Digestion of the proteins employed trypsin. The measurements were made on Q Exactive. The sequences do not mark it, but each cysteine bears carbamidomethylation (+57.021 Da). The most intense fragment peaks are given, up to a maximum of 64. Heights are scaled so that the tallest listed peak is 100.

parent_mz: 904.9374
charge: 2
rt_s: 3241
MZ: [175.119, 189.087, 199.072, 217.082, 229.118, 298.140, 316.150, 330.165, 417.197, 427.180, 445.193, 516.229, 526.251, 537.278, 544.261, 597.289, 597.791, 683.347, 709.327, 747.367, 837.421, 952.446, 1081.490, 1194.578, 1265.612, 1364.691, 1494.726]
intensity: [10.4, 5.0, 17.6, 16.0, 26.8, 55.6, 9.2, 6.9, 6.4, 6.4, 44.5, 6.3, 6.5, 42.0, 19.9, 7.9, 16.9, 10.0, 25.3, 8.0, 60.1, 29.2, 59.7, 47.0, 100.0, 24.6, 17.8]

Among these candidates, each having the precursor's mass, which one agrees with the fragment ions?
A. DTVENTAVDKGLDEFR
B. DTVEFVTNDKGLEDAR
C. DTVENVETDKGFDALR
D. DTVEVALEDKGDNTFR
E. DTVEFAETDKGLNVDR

Candidate D, DTVEVALEDKGDNTFR.

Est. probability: 0.99
Fragment assignments: 175.119 [y(1)]; 189.087 [a(2)]; 199.072 [b(2)-H2O]; 217.082 [b(2)]; 229.118 [int(VE)]; 298.140 [b(3)-H2O]; 316.150 [b(3)]; 330.165 [int(TVE)]; 417.197 [a(4)]; 427.180 [b(4)-H2O]; 445.193 [b(4)]; 526.251 [b(5)-H2O]; 537.278 [y(4)]; 544.261 [b(5)]; 597.289 [b(6)-H2O]; 597.791 [y(10) 2+]; 709.327 [y(6)]; 747.367 [y(13) 2+]; 837.421 [y(7)]; 952.446 [y(8)]; 1081.490 [y(9)]; 1194.578 [y(10)]; 1265.612 [y(11)]; 1364.691 [y(12)]